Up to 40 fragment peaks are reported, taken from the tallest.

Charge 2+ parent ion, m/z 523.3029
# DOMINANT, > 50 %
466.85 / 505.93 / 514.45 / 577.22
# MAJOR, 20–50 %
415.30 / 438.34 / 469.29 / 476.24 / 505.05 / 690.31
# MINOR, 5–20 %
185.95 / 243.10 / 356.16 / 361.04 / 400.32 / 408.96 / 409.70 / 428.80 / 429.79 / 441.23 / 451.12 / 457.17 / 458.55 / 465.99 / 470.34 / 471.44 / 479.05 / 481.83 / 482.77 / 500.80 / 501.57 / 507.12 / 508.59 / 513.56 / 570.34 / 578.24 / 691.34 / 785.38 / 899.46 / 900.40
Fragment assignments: 243.10 is y2-H2O | 356.16 is b4 | 409.70 is y8^2 | 438.34 is y9^2 | 466.85 is y10^2 | 469.29 is b5 | 470.34 is b5 M+1 | 476.24 is y5 | 514.45 is prec-H2O^2 | 570.34 is b6 | 577.22 is y6 | 578.24 is y6 M+1 | 690.31 is y7 | 691.34 is y7 M+1 | 785.38 is b9 | 899.46 is b10
Potential peptides:
* LGGKLTGSANK, probability 99%
Modifications: none
Calculated mass: 1044.5928 Da
Error: -1.4 ppm
Matched intensity: 58%
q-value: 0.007
Source protein: Poly [ADP-ribose] polymerase 1 (Parp1, P11103)
Location: 415-425
Order not shown by the fragments: G7-A9

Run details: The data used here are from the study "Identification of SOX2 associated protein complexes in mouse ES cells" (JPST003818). In terms of species, the sample is from Mus musculus. Sample details: strain: E14 embryonic stem cells; material: whole-cell extract; genotype: stable expression of Flag-HA-tagged SOX2; treatment: pull-down bait: Flag-HA-SOX2; extract: tandem affinity purification (anti-Flag M2, anti-HA), SDS-PAGE gel band. Cleaved with trypsin. The instrument used was LTQ Orbitrap Velos Pro. The fragment scans are low resolution (about ±0.5 m/z).